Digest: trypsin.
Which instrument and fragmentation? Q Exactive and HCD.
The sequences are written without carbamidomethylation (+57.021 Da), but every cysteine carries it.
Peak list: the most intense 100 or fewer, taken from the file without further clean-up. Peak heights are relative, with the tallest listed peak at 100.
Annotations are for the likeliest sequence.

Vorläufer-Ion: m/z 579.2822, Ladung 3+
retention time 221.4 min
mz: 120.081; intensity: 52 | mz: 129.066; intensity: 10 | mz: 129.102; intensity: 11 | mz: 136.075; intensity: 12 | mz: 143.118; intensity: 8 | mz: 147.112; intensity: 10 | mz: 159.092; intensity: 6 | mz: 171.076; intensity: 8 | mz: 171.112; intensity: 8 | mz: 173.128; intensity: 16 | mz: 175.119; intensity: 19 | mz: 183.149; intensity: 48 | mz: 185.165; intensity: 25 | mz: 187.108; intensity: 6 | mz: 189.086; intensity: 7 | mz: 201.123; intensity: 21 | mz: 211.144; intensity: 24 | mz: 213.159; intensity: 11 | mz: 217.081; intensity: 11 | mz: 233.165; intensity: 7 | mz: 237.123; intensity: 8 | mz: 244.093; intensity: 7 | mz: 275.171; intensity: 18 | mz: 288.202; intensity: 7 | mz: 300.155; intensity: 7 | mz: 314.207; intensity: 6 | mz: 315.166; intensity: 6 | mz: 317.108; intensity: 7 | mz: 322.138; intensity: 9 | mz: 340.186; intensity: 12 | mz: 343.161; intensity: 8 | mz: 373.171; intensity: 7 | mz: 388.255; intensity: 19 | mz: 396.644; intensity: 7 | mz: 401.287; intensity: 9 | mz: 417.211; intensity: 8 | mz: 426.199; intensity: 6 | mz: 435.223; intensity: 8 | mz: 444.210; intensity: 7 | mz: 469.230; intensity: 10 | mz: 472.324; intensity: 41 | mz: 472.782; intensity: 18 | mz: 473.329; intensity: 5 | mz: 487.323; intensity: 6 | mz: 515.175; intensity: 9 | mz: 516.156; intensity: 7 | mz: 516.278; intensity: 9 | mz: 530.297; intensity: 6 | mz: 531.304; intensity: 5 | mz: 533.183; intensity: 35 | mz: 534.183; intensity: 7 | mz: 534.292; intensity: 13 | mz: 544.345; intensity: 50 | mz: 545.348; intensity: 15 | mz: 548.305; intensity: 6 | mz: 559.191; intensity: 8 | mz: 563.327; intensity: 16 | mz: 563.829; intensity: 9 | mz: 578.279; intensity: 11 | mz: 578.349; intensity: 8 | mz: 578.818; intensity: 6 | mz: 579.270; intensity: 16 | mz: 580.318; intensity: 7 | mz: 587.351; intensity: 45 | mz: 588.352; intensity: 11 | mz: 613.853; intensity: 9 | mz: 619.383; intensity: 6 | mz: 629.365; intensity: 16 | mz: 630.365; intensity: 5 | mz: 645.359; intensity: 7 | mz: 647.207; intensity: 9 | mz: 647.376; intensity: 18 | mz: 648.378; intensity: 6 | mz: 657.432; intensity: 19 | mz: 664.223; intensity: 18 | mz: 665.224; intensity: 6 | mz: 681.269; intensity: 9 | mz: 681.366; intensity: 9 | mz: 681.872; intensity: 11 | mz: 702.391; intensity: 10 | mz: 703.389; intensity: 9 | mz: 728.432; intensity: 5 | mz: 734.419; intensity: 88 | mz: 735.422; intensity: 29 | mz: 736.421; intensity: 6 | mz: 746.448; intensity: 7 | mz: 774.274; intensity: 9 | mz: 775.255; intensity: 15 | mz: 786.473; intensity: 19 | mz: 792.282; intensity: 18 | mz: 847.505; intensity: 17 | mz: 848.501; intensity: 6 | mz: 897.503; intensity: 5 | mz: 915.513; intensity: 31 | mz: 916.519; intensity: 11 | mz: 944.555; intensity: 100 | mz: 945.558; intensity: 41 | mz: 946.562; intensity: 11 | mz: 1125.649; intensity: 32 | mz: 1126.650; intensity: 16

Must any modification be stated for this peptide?
No modification to report.

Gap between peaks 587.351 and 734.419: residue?
gap=147.068; residue=phenylalanine (F); residue mass=147.068

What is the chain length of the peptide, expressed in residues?
It contains 15 residues.

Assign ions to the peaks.
175.12 y(1) +R, 288.20 y(2) +L, 401.29 y(3) +I, 472.32 y(4) +A, 587.35 y(5) +D, 734.42 y(6) +F, 847.51 y(7) +L, 944.56 y(8) +P, 472.78 y(8) 2+, 217.08 b(2) +TD, 533.18 b(5) +SDN, 664.22 b(6) +M, 792.28 b(7) +Q, 515.18 b(5)-H2O, 516.16 b(5)-NH3, 774.27 b(7)-H2O, 775.26 b(7)-NH3, 189.09 a(2), 300.16 int. DAI, 317.11 int. SDN, 120.08 Imm-F, 473.33 y(4) iso1, 534.18 b(5) iso1, 588.35 y(5) iso1, 665.22 b(6) iso1, 735.42 y(6) iso1, 736.42 y(6) iso2, 848.50 y(7) iso1, 945.56 y(8) iso1, 946.56 y(8) iso2

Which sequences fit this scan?
1. TDSDNMQPLFDAILR - confident, 99%
Likely interfering peptide: LVTYGIVAGDVTPIEEIGVIGAK (4+), giving 147.11 y(1), 213.16 b(2), 275.17 y(3), 314.21 b(3), 388.26 y(4), 487.32 y(5), 534.29 b(5), 544.35 y(6), 647.38 b(6), 657.43 y(7), 746.45 b(7), 786.47 y(8), 915.51 y(9), 1125.65 y(11)